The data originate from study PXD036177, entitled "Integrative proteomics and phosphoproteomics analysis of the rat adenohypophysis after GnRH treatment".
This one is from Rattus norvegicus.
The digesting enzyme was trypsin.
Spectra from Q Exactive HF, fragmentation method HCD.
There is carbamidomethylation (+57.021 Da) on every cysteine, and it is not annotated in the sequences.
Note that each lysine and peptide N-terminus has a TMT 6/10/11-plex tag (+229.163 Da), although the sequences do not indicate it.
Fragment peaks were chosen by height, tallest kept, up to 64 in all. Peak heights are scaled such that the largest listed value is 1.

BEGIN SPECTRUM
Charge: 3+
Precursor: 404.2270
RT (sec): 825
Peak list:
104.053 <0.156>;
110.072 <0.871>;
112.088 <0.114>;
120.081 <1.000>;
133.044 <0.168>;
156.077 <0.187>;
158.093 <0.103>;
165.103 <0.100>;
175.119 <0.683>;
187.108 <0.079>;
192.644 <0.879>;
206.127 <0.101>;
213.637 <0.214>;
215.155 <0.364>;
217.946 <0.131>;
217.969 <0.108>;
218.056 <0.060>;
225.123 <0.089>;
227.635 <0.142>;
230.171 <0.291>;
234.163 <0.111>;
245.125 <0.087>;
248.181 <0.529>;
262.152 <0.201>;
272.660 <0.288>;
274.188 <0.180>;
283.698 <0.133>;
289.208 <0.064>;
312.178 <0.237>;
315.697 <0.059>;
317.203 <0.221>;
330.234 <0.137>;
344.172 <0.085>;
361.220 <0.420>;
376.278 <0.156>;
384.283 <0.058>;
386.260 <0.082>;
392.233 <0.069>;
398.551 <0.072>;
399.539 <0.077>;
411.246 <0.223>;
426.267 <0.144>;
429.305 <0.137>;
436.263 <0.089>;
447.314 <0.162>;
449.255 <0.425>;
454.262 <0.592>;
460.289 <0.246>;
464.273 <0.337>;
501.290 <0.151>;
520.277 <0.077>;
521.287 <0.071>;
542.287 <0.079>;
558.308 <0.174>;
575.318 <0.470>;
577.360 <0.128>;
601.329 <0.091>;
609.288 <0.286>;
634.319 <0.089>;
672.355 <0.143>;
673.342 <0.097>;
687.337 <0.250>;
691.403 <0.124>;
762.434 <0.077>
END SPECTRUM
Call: SFLNAHHR
Match confidence: 0.99
Formula: C51[13C]4H84N17[15N]O13 | Monoisotopic mass: 1209.6570 Da | Cleavages seen: 7 of 7 | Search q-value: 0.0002 | Taxon: Rattus norvegicus | Stretches of unproven order: none
Matched peaks: {"175.119": "y(1)", "312.178": "y(2)", "225.123": "y(3) 2+", "520.277": "y(4)", "634.319": "y(5)", "317.203": "b(1)", "464.273": "b(2)", "577.360": "b(3)", "691.403": "b(4)", "762.434": "b(5)", "158.093": "y(1)-NH3", "289.208": "a(1)", "398.551": "p-NH3 3+", "110.072": "imm. H", "112.088": "imm. R-NH3", "120.081": "imm. F", "230.171": "cleaved tag"}
Probable co-eluting peptide: GVDGNMHVR/3 at m/z 405.22, with y(2) 274.188, b(2) 386.260, y(3) 411.246, b(3) 501.290, y(4) 542.287, b(4) 558.308, b(5) 672.355